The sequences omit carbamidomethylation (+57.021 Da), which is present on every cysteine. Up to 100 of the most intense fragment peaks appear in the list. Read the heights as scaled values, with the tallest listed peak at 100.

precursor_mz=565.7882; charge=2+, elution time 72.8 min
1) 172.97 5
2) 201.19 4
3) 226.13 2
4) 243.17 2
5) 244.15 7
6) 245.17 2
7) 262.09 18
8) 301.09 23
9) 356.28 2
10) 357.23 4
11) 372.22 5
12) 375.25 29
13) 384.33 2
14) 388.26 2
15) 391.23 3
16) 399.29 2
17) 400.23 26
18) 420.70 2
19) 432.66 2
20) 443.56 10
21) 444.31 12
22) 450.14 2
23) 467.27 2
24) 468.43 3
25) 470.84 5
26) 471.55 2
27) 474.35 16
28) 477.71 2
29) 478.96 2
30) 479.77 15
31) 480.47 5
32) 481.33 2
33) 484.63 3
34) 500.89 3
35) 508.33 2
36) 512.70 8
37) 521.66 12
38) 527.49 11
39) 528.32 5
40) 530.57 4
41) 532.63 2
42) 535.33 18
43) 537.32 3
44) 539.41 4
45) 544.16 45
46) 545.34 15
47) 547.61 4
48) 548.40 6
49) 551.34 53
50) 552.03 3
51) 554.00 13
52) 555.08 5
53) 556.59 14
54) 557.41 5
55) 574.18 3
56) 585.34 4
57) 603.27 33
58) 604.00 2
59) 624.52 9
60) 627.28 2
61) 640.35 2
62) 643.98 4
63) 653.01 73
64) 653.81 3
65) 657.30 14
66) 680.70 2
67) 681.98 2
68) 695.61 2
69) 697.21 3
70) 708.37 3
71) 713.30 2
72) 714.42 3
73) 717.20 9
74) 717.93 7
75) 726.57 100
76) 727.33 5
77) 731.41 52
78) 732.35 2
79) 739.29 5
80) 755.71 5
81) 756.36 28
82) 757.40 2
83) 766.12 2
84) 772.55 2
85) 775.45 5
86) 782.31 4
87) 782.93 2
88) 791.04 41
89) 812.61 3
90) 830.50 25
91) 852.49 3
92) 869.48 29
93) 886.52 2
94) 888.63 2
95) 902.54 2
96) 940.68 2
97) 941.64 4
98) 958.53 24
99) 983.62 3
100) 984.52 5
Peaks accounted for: 244.15 is y2-H2O, 262.09 is y2, 301.09 is b2, 372.22 is a3, 375.25 is y3, 400.23 is b3, 474.35 is y4, 479.77 is y8²⁺, 585.34 is y5-H2O, 603.27 is y5, 657.30 is b5, 713.30 is y6-H2O, 714.42 is y6-NH3, 731.41 is y6, 732.35 is y6 iso1, 739.29 is b6-NH3, 756.36 is b6, 757.40 is b6 iso1, 830.50 is y7, 852.49 is b7-NH3, 869.48 is b7, 958.53 is y8, 984.52 is b8
Possible identities:
* [Carbamyl]-EQVQEVLDK | 0.90
Molecular formula: C47H79N13O19 | Precursor neutral mass: 1129.562 Da | Order not shown by the fragments: none

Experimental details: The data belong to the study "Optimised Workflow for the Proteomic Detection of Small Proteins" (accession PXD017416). In terms of species, the sample is from Bacillus subtilis subsp. subtilis str. 168. Cleaved with trypsin. Fragmentation was done with CID. Expect fragment mass errors of up to 0.5 m/z.